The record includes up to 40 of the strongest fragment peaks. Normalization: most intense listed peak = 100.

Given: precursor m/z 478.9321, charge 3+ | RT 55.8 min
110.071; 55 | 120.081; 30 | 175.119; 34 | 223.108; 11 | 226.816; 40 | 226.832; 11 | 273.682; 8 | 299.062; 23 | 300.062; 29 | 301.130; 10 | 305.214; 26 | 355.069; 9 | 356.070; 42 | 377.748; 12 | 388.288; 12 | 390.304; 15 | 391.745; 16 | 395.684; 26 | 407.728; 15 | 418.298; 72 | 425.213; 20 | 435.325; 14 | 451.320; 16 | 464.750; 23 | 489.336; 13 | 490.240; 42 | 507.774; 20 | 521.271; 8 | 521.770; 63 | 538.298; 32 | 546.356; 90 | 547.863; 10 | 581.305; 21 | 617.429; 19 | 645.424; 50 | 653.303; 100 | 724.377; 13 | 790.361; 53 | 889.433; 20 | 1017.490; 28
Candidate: (tmtpro)-IQVHYWER - near certain
Formula: C61[13C]7H100N16[15N]2O16
Monoisotopic mass: 1433.7740 Da
Protein match: Glutamate-ammonia-ligase adenylyltransferase (glnE, Q6MRB3)
Location: 195-202
Neutral mass: 1433.774 Da
Order taken from the database: W6-E7
Ion assignments: 175.119 = y1 +R; 490.240 = y3 +WE; 653.303 = y4 +Y; 790.361 = y5 +H; 395.684 = y5²⁺; 889.433 = y6 +V; 1017.490 = y7 +Q; 418.298 = b1 +(tmtpro)-I; 546.356 = b2 +Q; 645.424 = b3 +V; 391.745 = b4²⁺ +H; 390.304 = a1; 617.429 = a3; 301.130 = internal HY; 110.071 = immonium H; 305.214 = whole tag

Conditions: The sample was taken from Bdellovibrio bacteriovorus HD100. The digesting enzyme was trypsin. Run on Orbitrap Fusion Lumos.